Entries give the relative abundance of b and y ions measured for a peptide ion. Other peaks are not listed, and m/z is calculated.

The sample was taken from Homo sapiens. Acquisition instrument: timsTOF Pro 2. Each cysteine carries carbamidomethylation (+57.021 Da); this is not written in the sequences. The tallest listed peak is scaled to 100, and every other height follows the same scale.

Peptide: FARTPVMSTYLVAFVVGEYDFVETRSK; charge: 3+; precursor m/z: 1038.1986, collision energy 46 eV
491.254 53 y8 2+
577.787 100 b10 2+
620.336 29 y5
634.329 52 b11 2+
683.863 47 b12 2+
715.352 54 y12 2+
719.382 36 b13 2+
719.405 56 y6
842.450 66 b15 2+
866.473 20 y7
890.455 32 b8
891.984 54 b16 2+
923.473 42 y16 2+
981.500 46 y8
1144.563 24 y9
1155.586 13 y20 2+
1221.106 51 y21 2+
1267.650 68 b11
1273.606 28 y10
1319.167 53 y23 2+
1330.627 55 y11
1362.175 28 b24 2+
1429.696 7 y12
1437.756 12 b13
1528.764 35 y13

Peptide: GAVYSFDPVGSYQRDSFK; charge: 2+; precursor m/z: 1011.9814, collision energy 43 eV
381.213 100 y3
391.198 75 b4
740.325 78 b7
1030.495 54 y8
1087.517 33 y9
1283.638 18 y11